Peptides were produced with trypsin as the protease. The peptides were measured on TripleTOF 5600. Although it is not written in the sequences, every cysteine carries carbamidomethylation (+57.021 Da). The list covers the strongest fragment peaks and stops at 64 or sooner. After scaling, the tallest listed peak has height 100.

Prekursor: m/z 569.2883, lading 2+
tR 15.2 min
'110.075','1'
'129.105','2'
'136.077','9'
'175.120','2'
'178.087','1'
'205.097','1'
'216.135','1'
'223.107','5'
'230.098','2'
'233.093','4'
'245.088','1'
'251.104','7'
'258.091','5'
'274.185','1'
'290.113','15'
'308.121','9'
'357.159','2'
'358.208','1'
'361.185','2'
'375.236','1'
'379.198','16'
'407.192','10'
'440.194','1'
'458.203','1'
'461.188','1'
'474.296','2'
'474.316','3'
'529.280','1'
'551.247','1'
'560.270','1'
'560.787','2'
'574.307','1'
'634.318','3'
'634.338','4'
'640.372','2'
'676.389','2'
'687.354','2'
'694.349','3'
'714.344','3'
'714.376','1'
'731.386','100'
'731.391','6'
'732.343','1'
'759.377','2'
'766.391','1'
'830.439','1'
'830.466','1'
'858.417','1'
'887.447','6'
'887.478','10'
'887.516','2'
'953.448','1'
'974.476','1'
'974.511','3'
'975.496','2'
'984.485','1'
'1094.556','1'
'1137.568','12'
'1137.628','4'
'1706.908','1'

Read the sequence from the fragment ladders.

The neutral mass of the precursor (m/z 569.2883, 2+) is 1136.562 Da.

y ions, from the C-terminus, starting at water plus a proton (19.018):
y1 175.120: +156.102 = R
y2 274.185: +99.065 = V
y3 375.236: +101.051 = T
y4 474.296: +99.060 = V
y5 634.338: +160.042 = C(+57.02)
y6 731.386: +97.048 = P
y7 830.466: +99.080 = V
y8 887.478: +57.012 = G
y9 974.511: +87.033 = S
Gap between the last y ion and the whole peptide (MH+): 163.06 = Y

With a proton (1.007) as the starting point, the b ladder from the N-terminus reads:
b2 251.104: +250.097 = a mass that would fit S + Y
b3 308.121: +57.017 = G
b4 407.192: +99.071 = V

With a calculated mass of 1136.565 Da, YSGVPCVTVR is the matched peptide.

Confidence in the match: confident, 99%
Annotated peaks: imm(Y) 136.077; y1 175.120; a2 223.107; b2-18 233.093; b2 251.104; PC internal 258.091; y2 274.185; b3-18 290.113; b3 308.121; VPC internal 357.159; y3-17 358.208; y3 375.236; a4 379.198; b4 407.192; y4 474.296; prec-17^2 560.787; y5 634.338; y6 731.386; y7 830.466; y8 887.478; y9 974.511; prec 1137.568